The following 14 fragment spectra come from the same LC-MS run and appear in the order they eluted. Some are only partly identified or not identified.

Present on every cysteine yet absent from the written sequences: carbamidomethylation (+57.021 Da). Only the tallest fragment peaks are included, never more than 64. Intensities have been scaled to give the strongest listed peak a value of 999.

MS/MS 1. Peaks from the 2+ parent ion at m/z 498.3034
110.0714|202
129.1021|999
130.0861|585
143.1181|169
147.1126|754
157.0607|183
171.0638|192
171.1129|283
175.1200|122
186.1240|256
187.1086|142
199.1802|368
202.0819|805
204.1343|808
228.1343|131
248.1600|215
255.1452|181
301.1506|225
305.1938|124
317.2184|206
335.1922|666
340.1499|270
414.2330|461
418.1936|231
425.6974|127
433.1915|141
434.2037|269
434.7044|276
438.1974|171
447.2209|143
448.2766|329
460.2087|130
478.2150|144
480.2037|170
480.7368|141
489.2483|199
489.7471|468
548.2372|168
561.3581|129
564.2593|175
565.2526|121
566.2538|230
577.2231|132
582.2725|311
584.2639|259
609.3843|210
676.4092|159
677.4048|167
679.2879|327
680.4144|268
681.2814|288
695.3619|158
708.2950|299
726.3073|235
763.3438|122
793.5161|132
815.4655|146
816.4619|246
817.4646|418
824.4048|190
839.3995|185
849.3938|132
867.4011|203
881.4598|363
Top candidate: TTLAHIIAR, 90%
Protein match: Holliday junction branch migration complex subunit RuvB (ruvB, Q1LRB7)
Position in protein: 80-88
Residues the ladder does not order: H5-A8
Peaks accounted for:
m/z 175.12: y1
m/z 609.38: y5
m/z 305.19: y5++
m/z 680.41: y6
m/z 793.52: y7
m/z 110.07: Imm-H

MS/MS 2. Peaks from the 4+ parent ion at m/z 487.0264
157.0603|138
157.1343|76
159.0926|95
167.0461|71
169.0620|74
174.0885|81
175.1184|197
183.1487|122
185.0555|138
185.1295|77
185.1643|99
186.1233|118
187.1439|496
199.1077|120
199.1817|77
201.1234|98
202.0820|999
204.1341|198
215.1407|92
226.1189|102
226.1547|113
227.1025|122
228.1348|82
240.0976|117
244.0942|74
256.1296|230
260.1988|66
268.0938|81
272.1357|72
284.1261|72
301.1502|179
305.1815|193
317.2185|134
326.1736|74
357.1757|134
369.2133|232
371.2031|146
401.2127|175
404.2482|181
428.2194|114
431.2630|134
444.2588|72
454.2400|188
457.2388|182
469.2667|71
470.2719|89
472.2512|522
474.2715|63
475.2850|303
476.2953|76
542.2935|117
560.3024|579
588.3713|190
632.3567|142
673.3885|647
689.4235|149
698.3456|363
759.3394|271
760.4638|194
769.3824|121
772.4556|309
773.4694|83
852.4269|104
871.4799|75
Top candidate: NKVDPKPLDAAAHQTLVK, 60%; or anything else, 40%
Peaks accounted for:
m/z 588.37: y5
m/z 632.36: y12++
m/z 457.24: b4
m/z 228.13: b6+++
m/z 226.12: b2-NH3
Another precursor seems to contribute: SNVIENLGK (2+), giving b2 202.08, y2 204.13, b3 301.15, y3 317.22, y4 431.26, y5 560.30, y6 673.39, y7 772.46

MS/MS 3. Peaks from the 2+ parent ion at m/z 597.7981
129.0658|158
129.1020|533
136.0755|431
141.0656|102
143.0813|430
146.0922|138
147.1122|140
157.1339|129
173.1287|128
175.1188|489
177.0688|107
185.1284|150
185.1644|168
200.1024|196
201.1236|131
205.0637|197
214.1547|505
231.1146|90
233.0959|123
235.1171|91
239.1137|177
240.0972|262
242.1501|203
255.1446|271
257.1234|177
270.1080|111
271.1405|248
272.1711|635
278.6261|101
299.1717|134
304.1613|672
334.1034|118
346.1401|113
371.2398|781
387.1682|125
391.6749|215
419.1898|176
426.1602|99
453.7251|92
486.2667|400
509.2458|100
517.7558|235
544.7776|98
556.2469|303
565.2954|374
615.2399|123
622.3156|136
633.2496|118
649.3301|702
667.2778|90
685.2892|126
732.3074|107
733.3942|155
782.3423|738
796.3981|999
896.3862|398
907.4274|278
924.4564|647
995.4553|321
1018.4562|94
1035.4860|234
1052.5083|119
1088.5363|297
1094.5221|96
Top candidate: AAQQFYDVPR, 99%
Protein match: Sulfur/thiosulfate oxidation protein SoxB (soxB, Q1LHT7)
Position in protein: 30-39
Residues the ladder does not order: none
Peaks accounted for:
m/z 175.12: y1
m/z 272.17: y2
m/z 371.24: y3
m/z 486.27: y4
m/z 649.33: y5
m/z 796.40: y6
m/z 924.46: y7
m/z 1052.51: y8
m/z 143.08: b2
m/z 271.14: b3
m/z 255.14: y2-NH3
m/z 907.43: y7-NH3
m/z 453.73: y7-H2O++
m/z 1035.49: y8-NH3
m/z 517.76: y8-H2O++
m/z 200.10: int. AQ
m/z 257.12: int. QQ
m/z 136.08: Imm-Y
Another precursor seems to contribute: M[+15.9949]GEDFTVVNPEHDER (3+), giving b2 205.06, y2 304.16, b3 334.10, y3 419.19, y4 556.25, y5 685.29, y6 782.34, y7 896.39, y8 995.46, y9 1094.52

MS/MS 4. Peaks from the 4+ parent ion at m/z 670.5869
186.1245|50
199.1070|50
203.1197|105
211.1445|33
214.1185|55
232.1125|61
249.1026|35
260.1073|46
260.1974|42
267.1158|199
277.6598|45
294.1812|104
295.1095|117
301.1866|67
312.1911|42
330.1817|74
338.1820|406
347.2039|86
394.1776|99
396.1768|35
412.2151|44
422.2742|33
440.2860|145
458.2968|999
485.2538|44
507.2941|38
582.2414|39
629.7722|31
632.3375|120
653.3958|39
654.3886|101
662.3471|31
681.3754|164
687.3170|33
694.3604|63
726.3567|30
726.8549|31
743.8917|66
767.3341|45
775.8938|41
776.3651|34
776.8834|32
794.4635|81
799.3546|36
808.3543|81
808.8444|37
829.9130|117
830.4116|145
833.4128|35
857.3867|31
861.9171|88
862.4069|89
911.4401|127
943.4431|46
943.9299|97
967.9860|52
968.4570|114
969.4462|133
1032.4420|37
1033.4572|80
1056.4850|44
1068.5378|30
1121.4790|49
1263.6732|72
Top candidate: CVKPPVIYGDVYRPEPM[+15.9949]TVDTAR, 90%
Protein match: 5-methyltetrahydropteroyltriglutamate--homocysteine methyltransferase (metE, Q1LEK0)
Position in protein: 523-545
Residues the ladder does not order: C1-V2, K3-P4, P5-V6, Y12-M17, T18-D20, T21-R23
Peaks accounted for:
m/z 347.20: y3
m/z 662.35: y6
m/z 726.36: y12++
m/z 775.89: y13++
m/z 833.41: y14++
m/z 861.92: y15++
m/z 943.44: y16++
m/z 260.11: b2
m/z 485.25: b4
m/z 681.38: b6
m/z 794.46: b7
m/z 330.18: y3-NH3
m/z 1068.54: y10-CH4SO
m/z 743.89: y13-CH4SO++
m/z 829.91: y15-CH4SO++
m/z 911.44: y16-CH4SO++
m/z 232.11: a2
m/z 726.85: y12++ 13C
m/z 830.41: y15-CH4SO++ 13C

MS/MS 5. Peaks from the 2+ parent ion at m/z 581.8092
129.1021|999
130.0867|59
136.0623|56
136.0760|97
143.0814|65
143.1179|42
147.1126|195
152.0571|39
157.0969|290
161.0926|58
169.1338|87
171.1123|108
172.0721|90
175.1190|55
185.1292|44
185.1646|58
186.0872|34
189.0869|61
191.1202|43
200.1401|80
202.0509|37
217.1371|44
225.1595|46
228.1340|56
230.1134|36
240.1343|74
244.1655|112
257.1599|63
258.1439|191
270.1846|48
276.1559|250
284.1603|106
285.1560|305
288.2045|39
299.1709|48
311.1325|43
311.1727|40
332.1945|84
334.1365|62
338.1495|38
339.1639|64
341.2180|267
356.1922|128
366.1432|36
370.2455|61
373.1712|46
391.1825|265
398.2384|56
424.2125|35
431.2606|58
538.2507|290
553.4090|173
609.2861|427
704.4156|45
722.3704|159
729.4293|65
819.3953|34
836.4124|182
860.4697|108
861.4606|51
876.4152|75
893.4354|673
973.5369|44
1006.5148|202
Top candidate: GVIGNIAFDEK, 99%
Protein match: ABC-type transporter, periplasmic component: HAAT family (livK2, Q1LJD6)
Position in protein: 365-375
Residues the ladder does not order: G1-V2
Peaks accounted for:
m/z 147.11: y1
m/z 276.16: y2
m/z 391.18: y3
m/z 538.25: y4
m/z 609.29: y5
m/z 722.37: y6
m/z 836.41: y7
m/z 893.44: y8
m/z 1006.51: y9
m/z 157.10: b2
m/z 270.18: b3
m/z 130.09: y1-NH3
m/z 258.14: y2-H2O
m/z 373.17: y3-H2O
m/z 819.40: y7-NH3
m/z 876.42: y8-NH3
m/z 129.10: a2
m/z 143.12: int. IG-CO
m/z 171.11: int. IG
m/z 172.07: int. GN
m/z 185.13: int. IA
m/z 200.14: int. NI-CO
m/z 228.13: int. NI
m/z 285.16: int. IGN
m/z 299.17: int. NIA
m/z 334.14: int. AFD
m/z 356.19: int. GNIA
m/z 398.24: int. IGNI
Another precursor seems to contribute: STLMNALVGQK (2+), giving b2 189.09, y3 332.19, y4 431.26, y7 729.43, y8 860.47

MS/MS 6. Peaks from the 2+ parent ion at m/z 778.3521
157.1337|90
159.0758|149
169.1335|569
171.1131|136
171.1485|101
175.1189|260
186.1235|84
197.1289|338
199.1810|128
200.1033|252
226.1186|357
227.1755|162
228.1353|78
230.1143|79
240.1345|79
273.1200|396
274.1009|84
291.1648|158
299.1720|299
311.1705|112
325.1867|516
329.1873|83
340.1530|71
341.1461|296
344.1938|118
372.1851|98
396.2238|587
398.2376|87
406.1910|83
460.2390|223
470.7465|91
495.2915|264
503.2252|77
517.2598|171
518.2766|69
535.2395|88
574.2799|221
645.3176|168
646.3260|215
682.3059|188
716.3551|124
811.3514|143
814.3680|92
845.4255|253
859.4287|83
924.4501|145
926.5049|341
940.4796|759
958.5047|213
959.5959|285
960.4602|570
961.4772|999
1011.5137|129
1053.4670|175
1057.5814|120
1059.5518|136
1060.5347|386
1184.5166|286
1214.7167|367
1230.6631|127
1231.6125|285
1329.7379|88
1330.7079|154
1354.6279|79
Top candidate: TGNVMELEFEDGSK, 90%
Protein match: Iron-sulfur cluster assembly protein CyaY (cyaY, Q1LI79)
Position in protein: 40-53
Residues the ladder does not order: T1-G2, E6-L7, G12-K14
Peaks accounted for:
m/z 291.16: y3
m/z 406.19: y4
m/z 535.24: y5
m/z 682.31: y6
m/z 811.35: y7
m/z 1053.47: y9
m/z 1184.52: y10
m/z 159.08: b2
m/z 273.12: b3
m/z 372.19: b4
m/z 503.23: b5
m/z 344.19: a4

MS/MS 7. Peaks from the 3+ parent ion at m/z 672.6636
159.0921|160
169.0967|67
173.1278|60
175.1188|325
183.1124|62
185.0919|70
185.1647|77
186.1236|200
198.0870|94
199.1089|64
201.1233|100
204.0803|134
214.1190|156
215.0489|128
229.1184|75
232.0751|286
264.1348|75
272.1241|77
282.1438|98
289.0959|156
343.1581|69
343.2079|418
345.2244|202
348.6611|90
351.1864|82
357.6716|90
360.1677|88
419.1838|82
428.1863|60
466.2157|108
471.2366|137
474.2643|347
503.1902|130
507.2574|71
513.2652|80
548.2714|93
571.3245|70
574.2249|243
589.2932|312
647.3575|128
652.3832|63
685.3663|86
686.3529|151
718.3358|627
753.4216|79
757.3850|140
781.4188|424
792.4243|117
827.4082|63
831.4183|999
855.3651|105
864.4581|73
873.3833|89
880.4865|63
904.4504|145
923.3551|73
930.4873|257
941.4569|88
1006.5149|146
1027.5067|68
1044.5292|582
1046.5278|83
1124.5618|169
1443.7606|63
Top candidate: ACGVDAPTTVNVLEDEGIR, 99%
Protein match: Glutaredoxin (ydhD, Q1LIF0)
Position in protein: 56-74
Residues the ladder does not order: A1-C2, V4-D5, P7-T9, G17-I18
Peaks accounted for:
m/z 175.12: y1
m/z 345.22: y3
m/z 474.26: y4
m/z 589.29: y5
m/z 718.34: y6
m/z 831.42: y7
m/z 930.49: y8
m/z 1044.53: y9
m/z 232.08: b2
m/z 289.10: b3
m/z 503.19: b5
m/z 574.22: b6
m/z 873.38: b9
m/z 1027.51: y9-NH3
m/z 855.37: b9-H2O
m/z 204.08: a2
m/z 169.10: int. AP
m/z 173.13: int. TV-CO
m/z 183.11: int. TV-H2O
m/z 186.12: int. VN-CO
m/z 199.11: int. PT
m/z 201.12: int. TV
m/z 214.12: int. VN
m/z 272.12: int. GVD
m/z 343.16: int. GVDA
m/z 513.27: int. PTTVN

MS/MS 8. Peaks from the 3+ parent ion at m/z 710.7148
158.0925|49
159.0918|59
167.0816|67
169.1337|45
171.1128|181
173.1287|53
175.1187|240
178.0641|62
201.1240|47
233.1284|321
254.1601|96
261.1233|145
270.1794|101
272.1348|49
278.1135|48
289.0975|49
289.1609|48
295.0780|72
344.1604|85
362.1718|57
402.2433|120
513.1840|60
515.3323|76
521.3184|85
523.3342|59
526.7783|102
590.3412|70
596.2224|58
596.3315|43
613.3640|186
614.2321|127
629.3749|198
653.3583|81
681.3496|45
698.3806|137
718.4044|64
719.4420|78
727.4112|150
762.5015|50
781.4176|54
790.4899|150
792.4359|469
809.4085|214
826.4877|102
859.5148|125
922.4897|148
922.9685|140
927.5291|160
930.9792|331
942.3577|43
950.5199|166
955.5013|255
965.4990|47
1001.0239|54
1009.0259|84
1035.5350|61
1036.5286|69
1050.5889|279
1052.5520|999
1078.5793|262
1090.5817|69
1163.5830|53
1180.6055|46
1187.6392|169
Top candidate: LGVPRPVACQPYYNLLNR, 99%
Protein match: Aldo/keto oxidoreductase, NADP-binding (mocA, Q1LAP0)
Position in protein: 171-188
Residues the ladder does not order: P4-R5, P6-A8
Peaks accounted for:
m/z 175.12: y1
m/z 289.16: y2
m/z 402.24: y3
m/z 515.33: y4
m/z 629.37: y5
m/z 792.44: y6
m/z 955.50: y7
m/z 1052.55: y8
m/z 526.78: y8++
m/z 1180.61: y9
m/z 930.98: y15++
m/z 1009.03: y17++
m/z 171.11: b2
m/z 270.18: b3
m/z 523.33: b5
m/z 790.49: b8
m/z 950.52: b9
m/z 1078.58: b10
m/z 158.09: y1-NH3
m/z 272.13: y2-NH3
m/z 1035.54: y8-NH3
m/z 1163.58: y9-NH3
m/z 762.50: a8
m/z 1050.59: a10
m/z 233.13: int. PY-CO
m/z 254.16: int. PR
m/z 261.12: int. PY
m/z 278.11: int. YN
m/z 289.10: int. CQ
m/z 521.32: int. PRPVA
m/z 681.35: int. PRPVAC
Another precursor seems to contribute: M[+15.9949]M[+15.9949]FATPCAPYTVNPVLER (3+), giving b2 295.08, b4 513.18, y5 613.36, b5 614.23, y6 727.41, y8 927.53, y9 1090.58, y10 1187.64

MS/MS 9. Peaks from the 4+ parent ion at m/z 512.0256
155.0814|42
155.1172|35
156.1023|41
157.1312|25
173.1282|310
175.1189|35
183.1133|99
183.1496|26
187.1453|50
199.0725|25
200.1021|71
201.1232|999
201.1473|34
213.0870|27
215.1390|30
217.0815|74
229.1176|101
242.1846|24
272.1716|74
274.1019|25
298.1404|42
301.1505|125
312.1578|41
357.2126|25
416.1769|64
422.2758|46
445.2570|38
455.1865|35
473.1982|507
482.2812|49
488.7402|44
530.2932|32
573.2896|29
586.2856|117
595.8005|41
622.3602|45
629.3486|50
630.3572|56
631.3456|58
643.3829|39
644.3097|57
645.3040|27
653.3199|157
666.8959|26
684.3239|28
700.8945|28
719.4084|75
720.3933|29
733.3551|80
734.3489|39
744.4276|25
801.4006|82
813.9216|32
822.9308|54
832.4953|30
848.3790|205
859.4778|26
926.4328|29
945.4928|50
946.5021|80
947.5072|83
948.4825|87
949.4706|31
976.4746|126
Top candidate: LSSLEDDPLKDLPAEFKK, 99%
Protein match: C-terminal processing peptidase (ctpA, Q1LRU0)
Position in protein: 285-302
Residues the ladder does not order: L1-S2, S3-L4, E5-D6, P8-K10, A14-E15, F16-K18
Peaks accounted for:
m/z 422.28: y3
m/z 622.36: y5
m/z 719.41: y6
m/z 832.50: y7
m/z 947.51: y8
m/z 643.38: y11++
m/z 700.89: y12++
m/z 822.93: y14++
m/z 201.12: b2
m/z 645.30: b6
m/z 813.92: y14-H2O++
m/z 183.11: b2-H2O
m/z 173.13: a2
m/z 298.14: int. PAE
m/z 357.21: int. LKD
Another precursor seems to contribute: GAAASDLSDIFAHVR (3+), giving y1 175.12, b3 200.10, b6 473.20, y4 482.28, b7 586.29, y5 629.35

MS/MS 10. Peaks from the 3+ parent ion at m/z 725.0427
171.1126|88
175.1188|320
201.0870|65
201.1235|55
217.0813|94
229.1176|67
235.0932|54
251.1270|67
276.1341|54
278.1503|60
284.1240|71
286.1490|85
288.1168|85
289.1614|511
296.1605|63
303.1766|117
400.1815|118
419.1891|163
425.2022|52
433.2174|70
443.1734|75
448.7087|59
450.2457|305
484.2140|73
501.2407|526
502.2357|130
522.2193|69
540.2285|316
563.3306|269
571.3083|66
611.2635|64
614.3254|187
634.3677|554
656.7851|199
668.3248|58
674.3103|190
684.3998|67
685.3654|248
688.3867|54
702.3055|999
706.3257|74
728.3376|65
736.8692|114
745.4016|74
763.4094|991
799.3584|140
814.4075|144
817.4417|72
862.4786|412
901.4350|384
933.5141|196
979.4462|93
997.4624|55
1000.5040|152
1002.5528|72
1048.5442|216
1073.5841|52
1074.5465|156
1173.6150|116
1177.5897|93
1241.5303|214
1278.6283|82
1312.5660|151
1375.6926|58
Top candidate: AKEELIEFGGVVSEALPDNR, 99%
Protein match: Translation initiation factor IF-1 1 (infA1, Q1LLC3)
Position in protein: 2-21
Residues the ladder does not order: A1-L5, I6-G10, P17-D18
Peaks accounted for:
m/z 175.12: y1
m/z 289.16: y2
m/z 501.24: y4
m/z 251.13: y4++
m/z 614.33: y5
m/z 685.37: y6
m/z 814.41: y7
m/z 901.44: y8
m/z 1000.50: y9
m/z 571.31: b5
m/z 1074.55: b10
m/z 1173.62: b11
m/z 484.21: y4-NH3
m/z 288.12: int. SEA
Another precursor seems to contribute: MMRPGEPPTEDAVEALFQR (3+), giving y2 303.18, b3 419.19, y3 450.25, y4 563.33, y5 634.37, b6 702.31, y6 763.41, b7 799.36, y7 862.48, y8 933.51, b9 997.46, y9 1048.54, y10 1177.59, b11 1241.53, y11 1278.63, b12 1312.57, y12 1375.69

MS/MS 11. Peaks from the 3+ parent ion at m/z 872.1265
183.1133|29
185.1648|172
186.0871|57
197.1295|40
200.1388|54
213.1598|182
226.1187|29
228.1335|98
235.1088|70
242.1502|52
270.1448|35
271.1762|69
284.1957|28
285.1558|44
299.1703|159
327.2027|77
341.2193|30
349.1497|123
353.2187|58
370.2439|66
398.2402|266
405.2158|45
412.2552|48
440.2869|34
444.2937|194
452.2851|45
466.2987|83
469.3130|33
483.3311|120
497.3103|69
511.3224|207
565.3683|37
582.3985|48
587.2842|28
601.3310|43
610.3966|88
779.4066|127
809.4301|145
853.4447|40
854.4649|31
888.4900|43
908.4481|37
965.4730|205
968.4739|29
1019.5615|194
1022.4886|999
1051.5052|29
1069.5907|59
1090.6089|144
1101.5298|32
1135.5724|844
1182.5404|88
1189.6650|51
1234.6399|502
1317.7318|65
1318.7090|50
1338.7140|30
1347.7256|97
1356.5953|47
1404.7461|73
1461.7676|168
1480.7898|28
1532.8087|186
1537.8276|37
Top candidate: YANIAAALSTTGYGAVAPIPHAETVR, 90%
Protein match: 2-Keto-3-deoxygluconate kinase (kdgK, Q1LDZ5)
Position in protein: 275-300
Residues the ladder does not order: Y1-A2, I4-T11, G14-A15, P18-I19, P20-R26
Peaks accounted for:
m/z 809.43: y7
m/z 405.22: y7++
m/z 1019.56: y9
m/z 1090.61: y10
m/z 1189.67: y11
m/z 1317.73: y13
m/z 1480.79: y14
m/z 1537.83: y15
m/z 235.11: b2
m/z 349.15: b3
m/z 587.28: b6-NH3
Another precursor seems to contribute: VLAGGLVIGGEYGDGVLR (2+), giving b2 213.16, b3 284.20, b4 341.22, b5 398.24, y4 444.29, b6 511.32, b7 610.40, y7 779.41, y8 908.45, y9 965.47, y10 1022.49, y11 1135.57, y12 1234.64, y13 1347.73, y14 1404.75, y15 1461.77, y16 1532.81

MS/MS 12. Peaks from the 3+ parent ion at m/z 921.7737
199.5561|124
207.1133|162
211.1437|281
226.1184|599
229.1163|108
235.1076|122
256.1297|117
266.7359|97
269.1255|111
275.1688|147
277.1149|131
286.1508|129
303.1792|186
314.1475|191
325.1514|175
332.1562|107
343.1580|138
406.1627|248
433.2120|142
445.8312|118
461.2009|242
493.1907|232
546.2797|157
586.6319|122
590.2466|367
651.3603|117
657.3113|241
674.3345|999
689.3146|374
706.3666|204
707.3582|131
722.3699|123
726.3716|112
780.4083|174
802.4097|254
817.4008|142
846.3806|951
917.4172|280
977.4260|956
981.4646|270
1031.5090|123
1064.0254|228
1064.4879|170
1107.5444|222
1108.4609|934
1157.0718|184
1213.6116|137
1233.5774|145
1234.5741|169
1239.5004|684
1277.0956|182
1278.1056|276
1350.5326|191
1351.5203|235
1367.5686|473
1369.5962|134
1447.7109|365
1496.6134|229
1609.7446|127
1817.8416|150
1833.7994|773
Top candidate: IPSFEEVKPQLQQMMMGDQGWQR, 99%
Protein match: peptidylprolyl isomerase (Rmet_1868, Q1LM79)
Position in protein: 225-247
Residues the ladder does not order: I1-P2, F4-V7, P9-Q12, G17-D18, G20-W21, Q22-R23
Peaks accounted for:
m/z 303.18: y2
m/z 546.28: y4
m/z 674.33: y5
m/z 846.38: y7
m/z 977.43: y8
m/z 1108.46: y9
m/z 1239.50: y10
m/z 1367.57: y11
m/z 1833.80: y15
m/z 917.42: y15++
m/z 981.46: y16++
m/z 1233.58: y20++
m/z 1277.10: y21++
m/z 211.14: b2
m/z 802.41: b7
m/z 286.15: y2-NH3
m/z 657.31: y5-NH3
m/z 1350.53: y11-NH3
m/z 207.11: int. SF-CO
m/z 226.12: int. PQ
m/z 235.11: int. SF
m/z 406.16: int. FEE
m/z 461.20: int. PSFE
m/z 493.19: int. SFEE
m/z 590.25: int. PSFEE
m/z 689.31: int. PSFEEV

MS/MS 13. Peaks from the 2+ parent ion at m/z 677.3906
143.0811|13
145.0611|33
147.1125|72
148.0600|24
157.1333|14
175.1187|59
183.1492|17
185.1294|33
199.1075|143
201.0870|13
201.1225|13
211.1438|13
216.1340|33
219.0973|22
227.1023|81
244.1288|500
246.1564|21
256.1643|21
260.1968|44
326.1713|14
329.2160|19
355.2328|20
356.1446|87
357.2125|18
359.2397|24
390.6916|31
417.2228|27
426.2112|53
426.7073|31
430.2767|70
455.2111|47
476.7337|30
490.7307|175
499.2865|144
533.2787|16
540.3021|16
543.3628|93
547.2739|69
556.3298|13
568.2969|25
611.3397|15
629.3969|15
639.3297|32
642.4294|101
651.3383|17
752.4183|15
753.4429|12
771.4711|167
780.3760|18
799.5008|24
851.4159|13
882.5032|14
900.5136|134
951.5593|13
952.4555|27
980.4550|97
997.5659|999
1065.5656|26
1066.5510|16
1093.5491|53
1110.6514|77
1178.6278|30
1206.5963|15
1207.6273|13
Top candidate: SGVLPEEVLALAR, 99%
Protein match: Pyridoxal phosphate homeostasis protein (yggS, Q1LJ66)
Position in protein: 137-149
Residues the ladder does not order: S1-G2
Peaks accounted for:
m/z 175.12: y1
m/z 246.16: y2
m/z 359.24: y3
m/z 430.28: y4
m/z 543.36: y5
m/z 642.43: y6
m/z 771.47: y7
m/z 900.51: y8
m/z 997.57: y9
m/z 499.29: y9++
m/z 1110.65: y10
m/z 145.06: b2
m/z 244.13: b3
m/z 357.21: b4
m/z 882.50: y8-H2O
m/z 216.13: a3
m/z 329.22: a4
m/z 157.13: int. LA-CO
m/z 183.15: int. LP-CO
m/z 185.13: int. LA
m/z 199.11: int. PE-CO
m/z 211.14: int. LP
m/z 227.10: int. PE
m/z 256.16: int. ALA
m/z 356.14: int. PEE
m/z 455.21: int. PEEV
m/z 568.30: int. PEEVL
m/z 639.33: int. PEEVLA

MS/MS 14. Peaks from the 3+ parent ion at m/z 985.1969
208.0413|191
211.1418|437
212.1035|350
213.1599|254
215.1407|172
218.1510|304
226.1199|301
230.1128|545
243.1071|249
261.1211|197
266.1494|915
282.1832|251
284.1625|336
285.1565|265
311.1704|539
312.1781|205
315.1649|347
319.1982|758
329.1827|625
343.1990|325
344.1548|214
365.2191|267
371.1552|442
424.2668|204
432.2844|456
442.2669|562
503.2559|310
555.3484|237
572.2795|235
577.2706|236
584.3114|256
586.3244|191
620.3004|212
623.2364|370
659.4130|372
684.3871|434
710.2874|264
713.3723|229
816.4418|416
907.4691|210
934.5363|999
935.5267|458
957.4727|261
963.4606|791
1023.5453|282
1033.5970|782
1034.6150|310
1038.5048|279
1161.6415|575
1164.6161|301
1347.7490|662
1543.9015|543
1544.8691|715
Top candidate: VTQLLEGPNADNASPVSVQVFQNIITAK, 99%
Protein match: Formyltransferase (Rmet_4591, Q1LEH3)
Position in protein: 280-307
Residues the ladder does not order: V1-Q3, G7-A10, D11-S14, P15-V16, S17-V18, F21-Q22, N23-I24, A27-K28
Peaks accounted for:
m/z 218.15: y2
m/z 319.20: y3
m/z 432.28: y4
m/z 659.41: y6
m/z 934.54: y8
m/z 1033.60: y9
m/z 1161.64: y10
m/z 1347.75: y12
m/z 1543.90: y14
m/z 329.18: b3
m/z 442.27: b4
m/z 555.35: b5
m/z 684.39: b6
m/z 1023.55: b10
m/z 311.17: b3-H2O
m/z 266.15: int. SPV-H2O
m/z 284.16: int. SPV
m/z 315.16: int. SVQ
m/z 343.20: int. TQL

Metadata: Organism(s): Cupriavidus metallidurans CH34. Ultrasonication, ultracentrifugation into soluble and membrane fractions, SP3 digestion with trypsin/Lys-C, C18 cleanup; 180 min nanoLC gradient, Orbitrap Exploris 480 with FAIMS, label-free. Recorded for this sample: medium: Tris-buffered mineral salt medium with sodium gluconate. enzyme=trypsin. Precursors were fragmented using HCD; instrument: Orbitrap Exploris 480.